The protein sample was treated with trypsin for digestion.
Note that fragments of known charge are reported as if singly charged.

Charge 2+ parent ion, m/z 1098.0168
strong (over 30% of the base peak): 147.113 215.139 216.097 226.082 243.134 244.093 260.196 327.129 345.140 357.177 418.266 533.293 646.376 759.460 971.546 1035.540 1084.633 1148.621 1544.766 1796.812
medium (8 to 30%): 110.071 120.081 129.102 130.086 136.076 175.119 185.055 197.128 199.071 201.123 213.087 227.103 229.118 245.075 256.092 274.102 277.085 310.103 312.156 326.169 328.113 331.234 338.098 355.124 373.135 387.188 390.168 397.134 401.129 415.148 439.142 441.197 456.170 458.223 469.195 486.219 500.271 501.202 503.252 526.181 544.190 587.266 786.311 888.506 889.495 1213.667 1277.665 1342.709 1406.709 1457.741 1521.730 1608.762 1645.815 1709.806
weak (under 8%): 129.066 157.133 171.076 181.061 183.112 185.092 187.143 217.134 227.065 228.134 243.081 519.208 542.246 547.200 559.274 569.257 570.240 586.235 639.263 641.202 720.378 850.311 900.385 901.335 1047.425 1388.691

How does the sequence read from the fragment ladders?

The neutral mass is 2194.019 Da for the 2+ precursor at m/z 1098.0168.

y series, read from the C-terminus, beginning at water plus a proton (19.018):
y1 147.113: +128.095 = K
y2 260.196: +113.083 = L/I
y3 331.234: +71.038 = A
y4 418.266: +87.032 = S
y5 533.293: +115.027 = D
y6 646.376: +113.083 = L/I
y7 759.460: +113.084 = L/I
y8 888.506: +129.046 = E
y9 1035.540: +147.034 = M(+15.99)
y10 1148.621: +113.081 = L/I
y11 1277.665: +129.044 = E
y12 1406.709: +129.044 = E
y13 1521.730: +115.021 = D
y14 1608.762: +87.032 = S
y15 1709.806: +101.044 = T
Difference between MH+ and the last y ion: 485.22 = a gap, left open

Take a proton (1.007) as the start and read the b series from the N-terminus:
b2 243.134: +242.127 = perhaps E + L/I, or K + N (order unknown)
b3 357.177: +114.043 = N
b4 486.219: +129.042 = E
b5 587.266: +101.047 = T

Sequence with mass gaps: [242.127 Da]NETSDEELM[+15.9949]ELLDSALK. I and L are not distinguished.

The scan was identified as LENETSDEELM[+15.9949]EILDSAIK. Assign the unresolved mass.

242.127 Da is LE, whose residues add up to 242.127.
The whole peptide comes to 2194.020 Da, against 2194.019 measured.

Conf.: secure
Peak labels: y1 147.113, y2 260.196, y3 331.234, y4 418.266, y5 533.293, y6 646.376, y7 759.460, y8 888.506, y9 1035.540, y10 1148.621, y11 1277.665, y12 1406.709, y13 1521.730, y14 1608.762, y15 1709.806, b2 243.134, b3 357.177, b4 486.219, b5 587.266, y1-H2O 129.102, y1-NH3 130.086, y9-CH4SO 971.546, y11-CH4SO 1213.667, y12-CH4SO 1342.709, y12-H2O 1388.691, y13-CH4SO 1457.741, y14-CH4SO 1544.766, y15-CH4SO 1645.815, b4-NH3 469.195, b5-H2O 569.257, b5-NH3 570.240, b8-NH3 901.335, a2 215.139, a4 458.223, a5 559.274, internal LD-CO 201.123, internal EN-CO 216.097, internal EN-H2O 226.082, internal DE-H2O 227.065, internal LD 229.118, internal EN 244.093, internal DE 245.075, internal DSA-H2O 256.092, internal DSA 274.102, internal M[+15.9949]E 277.085, internal NET-H2O 327.129, internal NET 345.140, internal ENE-H2O 355.124, internal ENE 373.135, internal LDSA 387.188, internal ELM[+15.9949] 390.168, internal LM[+15.9949]EI 503.252, internal EELM[+15.9949] 519.208